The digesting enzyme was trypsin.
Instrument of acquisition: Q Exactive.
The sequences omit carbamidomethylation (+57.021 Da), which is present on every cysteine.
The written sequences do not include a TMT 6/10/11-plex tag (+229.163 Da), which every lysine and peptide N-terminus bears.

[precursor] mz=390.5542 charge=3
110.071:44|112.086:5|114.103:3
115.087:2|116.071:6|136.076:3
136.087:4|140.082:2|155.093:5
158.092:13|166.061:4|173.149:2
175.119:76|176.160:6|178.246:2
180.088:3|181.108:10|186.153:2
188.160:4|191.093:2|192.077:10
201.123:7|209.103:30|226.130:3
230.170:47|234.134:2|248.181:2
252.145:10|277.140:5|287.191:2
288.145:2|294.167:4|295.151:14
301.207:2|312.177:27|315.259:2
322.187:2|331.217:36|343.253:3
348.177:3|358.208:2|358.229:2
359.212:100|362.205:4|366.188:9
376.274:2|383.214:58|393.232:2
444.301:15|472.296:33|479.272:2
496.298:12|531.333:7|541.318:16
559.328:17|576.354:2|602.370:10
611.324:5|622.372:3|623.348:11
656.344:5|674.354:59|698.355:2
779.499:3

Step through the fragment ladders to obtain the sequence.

The neutral mass calculated from the precursor m/z 390.5542 and charge 3+ is 1168.641 Da.

y series from the C-terminal end, starting value H2O + H+ (19.018):
y1 175.119: +156.101 = R
y2 312.177: +137.058 = H
y3 383.214: +71.037 = A
y4 496.298: +113.084 = L/I
y5 611.324: +115.026 = D
y6 698.355: +87.031 = S
From the end of the y ladder to the whole peptide (MH+): 471.29 = tentatively E + L/I, after taking off the terminal +229.16, order unknown

Stepping through the b ions from the N-terminus, beginning from a proton (1.007):
b1 359.212: +358.205 = E with the terminal +229.16
b2 472.296: +113.084 = L/I
b3 559.328: +87.032 = S
b4 674.354: +115.026 = D

The peptide assignment is ELSDIAHR, for which the calculated mass is 1168.640 Da. The ladders do not distinguish L from I.

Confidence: 0.99
Peak annotations: 175.119 -> y1, 312.177 -> y2, 383.214 -> y3, 496.298 -> y4, 611.324 -> y5, 698.355 -> y6, 359.212 -> b1, 472.296 -> b2, 559.328 -> b3, 674.354 -> b4, 158.092 -> y1-NH3, 294.167 -> y2-H2O, 295.151 -> y2-NH3, 366.188 -> y3-NH3, 479.272 -> y4-NH3, 541.318 -> b3-H2O, 656.344 -> b4-H2O, 331.217 -> a1, 444.301 -> a2, 531.333 -> a3, 181.108 -> internal AH-CO, 201.123 -> internal LS, 209.103 -> internal AH, 322.187 -> internal IAH, 110.071 -> imm(H), 112.086 -> imm(R-NH3), 230.170 -> whole tag